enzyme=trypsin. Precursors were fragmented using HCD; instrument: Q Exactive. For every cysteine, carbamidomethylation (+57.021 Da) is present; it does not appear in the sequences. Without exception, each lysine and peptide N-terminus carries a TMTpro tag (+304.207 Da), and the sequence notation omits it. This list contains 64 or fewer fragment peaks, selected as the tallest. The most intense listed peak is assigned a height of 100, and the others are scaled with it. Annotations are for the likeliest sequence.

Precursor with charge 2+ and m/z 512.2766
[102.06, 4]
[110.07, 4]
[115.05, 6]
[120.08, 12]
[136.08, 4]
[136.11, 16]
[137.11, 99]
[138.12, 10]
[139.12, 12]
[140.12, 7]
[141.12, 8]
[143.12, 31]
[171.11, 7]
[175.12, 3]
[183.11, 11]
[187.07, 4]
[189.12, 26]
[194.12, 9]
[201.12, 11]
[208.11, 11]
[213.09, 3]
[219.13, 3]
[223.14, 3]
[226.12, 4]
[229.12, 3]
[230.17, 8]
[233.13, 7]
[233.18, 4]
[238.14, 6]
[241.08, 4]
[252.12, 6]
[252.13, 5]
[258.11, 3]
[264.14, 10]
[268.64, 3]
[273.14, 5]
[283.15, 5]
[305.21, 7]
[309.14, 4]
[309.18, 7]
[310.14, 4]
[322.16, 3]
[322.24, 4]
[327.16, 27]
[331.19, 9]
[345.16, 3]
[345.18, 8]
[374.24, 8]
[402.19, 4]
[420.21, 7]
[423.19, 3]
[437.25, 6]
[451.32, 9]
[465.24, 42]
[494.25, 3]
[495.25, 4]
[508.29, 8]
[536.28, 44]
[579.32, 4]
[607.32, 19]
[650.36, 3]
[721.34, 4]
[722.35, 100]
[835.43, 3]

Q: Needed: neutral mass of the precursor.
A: By the relation M = (m/z − 1.00728) × 2, M is 1022.539 Da.

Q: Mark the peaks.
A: {"y(2)": 189.12, "b(1)": 465.24, "b(2)": 536.28, "b(3)": 607.32, "b(4)": 722.35, "b(5)": 835.43, "y(2)-H2O": 171.11, "a(1)": 437.25, "a(2)": 508.29, "a(3)": 579.32, "int(AAD)": 258.11, "intact tag": 305.21}

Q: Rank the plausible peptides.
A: CAADLGL, high, 90%